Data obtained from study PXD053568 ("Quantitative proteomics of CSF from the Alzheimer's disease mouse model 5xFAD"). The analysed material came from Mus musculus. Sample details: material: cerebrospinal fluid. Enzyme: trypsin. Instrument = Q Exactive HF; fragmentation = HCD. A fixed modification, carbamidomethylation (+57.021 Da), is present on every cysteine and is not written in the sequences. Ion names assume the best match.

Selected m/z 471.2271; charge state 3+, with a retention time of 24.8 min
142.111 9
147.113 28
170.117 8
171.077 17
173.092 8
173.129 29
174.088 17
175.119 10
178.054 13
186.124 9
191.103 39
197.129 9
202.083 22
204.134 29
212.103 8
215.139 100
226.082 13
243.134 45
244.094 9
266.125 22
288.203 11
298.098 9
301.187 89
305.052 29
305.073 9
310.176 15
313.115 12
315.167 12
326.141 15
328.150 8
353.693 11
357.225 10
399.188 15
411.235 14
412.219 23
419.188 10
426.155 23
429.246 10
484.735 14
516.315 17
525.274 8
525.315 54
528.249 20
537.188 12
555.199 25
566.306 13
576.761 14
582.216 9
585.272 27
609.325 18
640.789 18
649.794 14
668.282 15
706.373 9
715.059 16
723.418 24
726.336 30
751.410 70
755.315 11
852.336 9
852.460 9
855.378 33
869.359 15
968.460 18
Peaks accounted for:
  147.113 y1
  204.134 y2
  301.187 y3
  429.246 y4
  566.306 y5
  726.336 y6
  855.378 y7
  968.460 y8
  484.735 y8^2
  528.249 y9^2
  585.272 y10^2
  649.794 y11^2
  243.134 b2
  186.124 y2-H2O
  411.235 y4-H2O
  412.219 y4-NH3
  419.188 y7-H2O^2
  576.761 y10-NH3^2
  640.789 y11-H2O^2
  215.139 a2
  174.088 internal-NS-CO
  202.083 internal-NS
  226.082 internal-EN-H2O
  244.094 internal-EN
  266.125 internal-HQ
  298.098 internal-CH
  315.167 internal-NSL
  426.155 internal-CHQ
  555.199 internal-ECHQ
Ranking: {"LENSLECHQPGK": "high, 99%"}
Elemental formula: C58H94N18O21S
Share of listed intensity explained: 55%